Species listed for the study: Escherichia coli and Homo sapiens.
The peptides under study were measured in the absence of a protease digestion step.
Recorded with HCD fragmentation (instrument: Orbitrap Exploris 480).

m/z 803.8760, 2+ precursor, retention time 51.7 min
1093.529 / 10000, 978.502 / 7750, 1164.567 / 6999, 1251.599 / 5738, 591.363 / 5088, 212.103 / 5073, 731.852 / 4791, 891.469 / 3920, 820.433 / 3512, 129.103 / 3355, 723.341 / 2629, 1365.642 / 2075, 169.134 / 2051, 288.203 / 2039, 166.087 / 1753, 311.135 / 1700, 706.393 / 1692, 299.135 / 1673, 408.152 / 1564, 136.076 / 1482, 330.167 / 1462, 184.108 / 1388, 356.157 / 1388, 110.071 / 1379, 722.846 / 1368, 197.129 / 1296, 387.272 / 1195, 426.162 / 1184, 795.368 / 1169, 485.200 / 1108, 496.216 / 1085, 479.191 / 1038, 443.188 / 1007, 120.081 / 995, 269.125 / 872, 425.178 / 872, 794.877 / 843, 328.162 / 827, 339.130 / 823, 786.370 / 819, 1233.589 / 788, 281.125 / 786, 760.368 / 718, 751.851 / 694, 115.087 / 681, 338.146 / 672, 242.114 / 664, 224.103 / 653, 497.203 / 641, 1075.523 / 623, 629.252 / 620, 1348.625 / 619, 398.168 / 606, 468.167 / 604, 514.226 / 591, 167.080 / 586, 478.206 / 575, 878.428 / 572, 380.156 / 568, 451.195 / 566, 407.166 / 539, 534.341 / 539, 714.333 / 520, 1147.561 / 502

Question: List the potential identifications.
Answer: SGPNSADSANDGFVRL (99%)

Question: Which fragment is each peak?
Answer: 1093.529 [y10], 978.502 [y9], 1164.567 [y11], 1251.599 [y12], 591.363 [y5], 212.103 [int. PN], 731.852 [y14^2], 891.469 [y8], 820.433 [y7], 723.341 [y14-NH3^2], 1365.642 [y13], 288.203 [y2], 706.393 [y6], 299.135 [int. PNS], 184.108 [int. PN-CO], 356.157 [b4], 722.846 [y14-H2O^2], 387.272 [y3], 426.162 [b5-NH3], 795.368 [precursor-NH3^2], 485.200 [int. PNSAD], 496.216 [b6-H2O], 443.188 [b5], 120.081 [F immonium], 269.125 [int. GPN], 425.178 [b5-H2O], 794.877 [precursor-H2O^2], 328.162 [a4], 339.130 [b4-NH3], 1233.589 [y12-H2O], 281.125 [int. PNS-H2O], 760.368 [y15^2], 751.851 [y15-NH3^2], 338.146 [b4-H2O], 242.114 [b3], 224.103 [b3-H2O], 497.203 [b6-NH3], 1075.523 [y10-H2O], 629.252 [b7], 1348.625 [y13-NH3], 514.226 [b6], 534.341 [y4]

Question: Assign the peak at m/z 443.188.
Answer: m/z: 443.188 | Ion: b5 | Description: the first 5 residues (SGPNS), charge 1+

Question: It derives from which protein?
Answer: Heterogeneous nuclear ribonucleoprotein F (HNRNPF, P52597, Homo sapiens), residues 100 to 115.